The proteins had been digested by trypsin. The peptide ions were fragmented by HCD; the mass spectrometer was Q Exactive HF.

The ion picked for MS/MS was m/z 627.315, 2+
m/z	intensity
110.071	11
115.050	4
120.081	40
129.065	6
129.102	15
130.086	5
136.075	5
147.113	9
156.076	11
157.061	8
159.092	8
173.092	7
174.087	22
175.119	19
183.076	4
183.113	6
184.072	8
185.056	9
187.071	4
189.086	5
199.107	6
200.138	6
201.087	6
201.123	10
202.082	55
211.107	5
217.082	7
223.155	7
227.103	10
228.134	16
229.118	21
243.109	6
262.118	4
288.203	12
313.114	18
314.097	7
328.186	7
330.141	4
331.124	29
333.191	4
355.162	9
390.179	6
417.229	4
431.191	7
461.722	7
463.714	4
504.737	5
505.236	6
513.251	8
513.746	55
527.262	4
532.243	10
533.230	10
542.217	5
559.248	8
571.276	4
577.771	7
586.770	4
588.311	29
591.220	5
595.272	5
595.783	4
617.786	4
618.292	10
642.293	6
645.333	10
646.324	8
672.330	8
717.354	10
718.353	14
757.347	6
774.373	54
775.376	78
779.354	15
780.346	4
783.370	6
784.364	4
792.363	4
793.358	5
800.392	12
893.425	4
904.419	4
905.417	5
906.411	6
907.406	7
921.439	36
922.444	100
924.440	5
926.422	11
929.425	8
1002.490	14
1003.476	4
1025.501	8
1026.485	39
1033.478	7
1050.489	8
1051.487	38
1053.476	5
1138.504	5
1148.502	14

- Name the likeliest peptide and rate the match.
  INPEQLQTSSH
Confidence: 90%

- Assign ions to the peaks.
  110.071 (immonium H) | 156.076 (y1) | 200.138 (a2) | 211.107 (b2-NH3) | 228.134 (b2) | 243.109 (y2) | 330.141 (y3) | 431.191 (y4) | 504.737 (y9-H2O²⁺) | 505.236 (y9-NH3²⁺) | 513.746 (y9²⁺) | 542.217 (y5-NH3) | 559.248 (y5) | 672.330 (y6) | 783.370 (y7-NH3) | 800.392 (y7) | 929.425 (y8) | 1026.485 (y9)

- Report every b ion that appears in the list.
  b2.

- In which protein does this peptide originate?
  Acyl carrier protein (ndufab1b, A0A2U9CR87), residues 91 to 101.

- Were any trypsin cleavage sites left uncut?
  None.